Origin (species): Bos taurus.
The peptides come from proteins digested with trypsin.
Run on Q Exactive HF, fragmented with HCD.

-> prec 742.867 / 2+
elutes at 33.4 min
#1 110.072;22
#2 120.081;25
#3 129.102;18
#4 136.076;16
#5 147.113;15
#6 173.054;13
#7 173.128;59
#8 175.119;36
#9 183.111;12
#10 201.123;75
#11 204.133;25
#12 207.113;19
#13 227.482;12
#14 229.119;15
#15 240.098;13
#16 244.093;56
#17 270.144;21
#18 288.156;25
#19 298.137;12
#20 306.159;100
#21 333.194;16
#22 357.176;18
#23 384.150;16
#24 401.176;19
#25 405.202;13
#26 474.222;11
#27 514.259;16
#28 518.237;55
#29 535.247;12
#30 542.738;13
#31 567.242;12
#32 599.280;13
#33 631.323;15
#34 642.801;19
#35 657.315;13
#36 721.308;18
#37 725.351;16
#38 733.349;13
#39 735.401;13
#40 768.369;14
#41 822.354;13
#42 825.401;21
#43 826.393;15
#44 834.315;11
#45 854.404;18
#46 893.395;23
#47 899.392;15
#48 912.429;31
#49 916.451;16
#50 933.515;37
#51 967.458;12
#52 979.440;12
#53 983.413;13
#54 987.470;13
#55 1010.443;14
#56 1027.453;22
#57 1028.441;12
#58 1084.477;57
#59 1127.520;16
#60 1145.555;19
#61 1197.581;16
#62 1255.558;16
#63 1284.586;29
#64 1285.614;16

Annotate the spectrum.
110.072 = Imm-H, 173.054 = GD internal, 173.128 = a2, 175.119 = y1, 183.111 = b2-H2O, 201.123 = b2, 270.144 = b3-H2O, 288.156 = b3, 306.159 = y2, 518.237 = y4, 542.738 = y10^2, 599.280 = y11^2, 631.323 = y5, 642.801 = y12^2, 768.369 = y6, 825.401 = y7, 854.404 = b9, 912.429 = y8, 1010.443 = y9-NH3, 1027.453 = y9, 1084.477 = y10, 1197.581 = y11, 1284.586 = y12

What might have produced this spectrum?
#1 SLSLGDSGHLPDMR, 0.90

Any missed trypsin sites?
There are none.

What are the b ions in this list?
b2, b3 and b9.

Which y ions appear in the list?
y1, y2, y4, y5, y6, y7, y8, y9, y10, y11 and y12.

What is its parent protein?
Plakophilin-3 (PKP3, Q08DQ0), residues 282 to 295.